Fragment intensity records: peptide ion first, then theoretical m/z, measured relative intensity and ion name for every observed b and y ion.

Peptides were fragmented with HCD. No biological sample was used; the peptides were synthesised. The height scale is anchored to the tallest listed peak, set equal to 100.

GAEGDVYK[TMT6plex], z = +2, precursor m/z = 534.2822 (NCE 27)
129.066[16] [b2]  258.108[8] [b3]  315.130[3] [b4]
376.276[33] [y1]  430.157[11] [b5]  470.253[4] [y6++]
529.225[17] [b6]  539.339[100] [y2]  638.407[24] [y3]
692.289[3] [b7]  753.434[12] [y4]  810.456[22] [y5]
939.498[2] [y6]

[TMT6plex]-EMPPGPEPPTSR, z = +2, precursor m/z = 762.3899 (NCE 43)
175.119[15] [y1]  262.151[4] [y2]  359.213[100] [b1]
392.203[1] [y7++]  460.251[6] [y4]  469.241[2] [y9++]
490.253[36] [b2]  517.767[3] [y10++]  557.304[77] [y5]
587.306[8] [b3]  741.380[12] [b5]  783.400[4] [y7]
840.421[6] [y8]  937.474[9] [y9]  967.476[3] [b7]
1034.526[10] [y10]  1165.567[3] [y11]

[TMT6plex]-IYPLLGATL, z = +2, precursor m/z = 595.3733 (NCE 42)
132.102[11] [y1]  233.150[22] [y2]  343.254[45] [b1]
506.318[100] [b2]  603.370[15] [b3]  716.454[89] [b4]
829.539[10] [b5]  886.560[19] [b6]  957.597[3] [b7]

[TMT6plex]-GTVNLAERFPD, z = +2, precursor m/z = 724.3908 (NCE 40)
134.045[1] [y1]  231.098[90] [y2]  287.192[21] [b1]
378.166[16] [y3]  388.239[36] [b2]  487.308[29] [b3]
534.267[33] [y4]  535.811[72] [b8++]  601.351[100] [b4]
609.346[8] [b9++]  657.872[4] [b10++]  663.310[6] [y5]
714.435[48] [b5]  734.347[10] [y6]  785.472[36] [b6]
847.431[9] [y7]  914.514[27] [b7]  961.474[12] [y8]
1060.542[9] [y9]  1161.590[5] [y10]